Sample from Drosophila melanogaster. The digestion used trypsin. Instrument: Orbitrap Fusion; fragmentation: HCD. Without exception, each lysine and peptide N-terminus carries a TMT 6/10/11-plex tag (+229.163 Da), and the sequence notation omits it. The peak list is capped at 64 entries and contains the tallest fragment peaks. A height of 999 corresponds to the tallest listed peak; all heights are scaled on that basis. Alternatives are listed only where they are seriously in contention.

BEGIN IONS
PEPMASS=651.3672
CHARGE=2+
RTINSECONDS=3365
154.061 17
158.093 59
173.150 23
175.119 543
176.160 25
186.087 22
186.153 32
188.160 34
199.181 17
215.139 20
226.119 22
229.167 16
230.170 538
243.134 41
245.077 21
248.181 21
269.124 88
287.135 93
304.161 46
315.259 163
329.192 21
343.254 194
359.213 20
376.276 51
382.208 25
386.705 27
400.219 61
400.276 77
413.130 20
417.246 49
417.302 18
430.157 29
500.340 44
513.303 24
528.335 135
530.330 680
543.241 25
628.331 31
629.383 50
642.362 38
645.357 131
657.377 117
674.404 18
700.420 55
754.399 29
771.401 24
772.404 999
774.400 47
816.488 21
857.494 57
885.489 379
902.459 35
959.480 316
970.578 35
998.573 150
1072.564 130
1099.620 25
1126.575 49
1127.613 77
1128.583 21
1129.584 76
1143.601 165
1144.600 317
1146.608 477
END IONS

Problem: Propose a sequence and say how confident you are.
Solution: LGQEDLLER [99%]

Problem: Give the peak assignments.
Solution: 158.093 [y1-17], 175.119 [y1], 186.087 [internal-GQ], 215.139 [internal-LE-28], 230.170 [whole tag], 243.134 [internal-LE], 245.077 [internal-ED], 287.135 [y2-17], 304.161 [y2], 315.259 [a1], 343.254 [b1], 400.219 [y3-17], 400.276 [b2], 417.246 [y3], 430.157 [internal-GQED], 500.340 [a3], 513.303 [y4-17], 528.335 [b3], 530.330 [y4], 628.331 [y5-17], 629.383 [a4], 642.362 [precursor-18^2], 645.357 [y5], 657.377 [b4], 754.399 [b5-18], 772.404 [b5], 774.400 [y6], 857.494 [a6], 885.489 [b6], 902.459 [y7], 959.480 [y8], 970.578 [a7], 998.573 [b7], 1099.620 [a8], 1127.613 [b8]

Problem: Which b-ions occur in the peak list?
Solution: b1, b2, b3, b4, b5, b6, b7 and b8.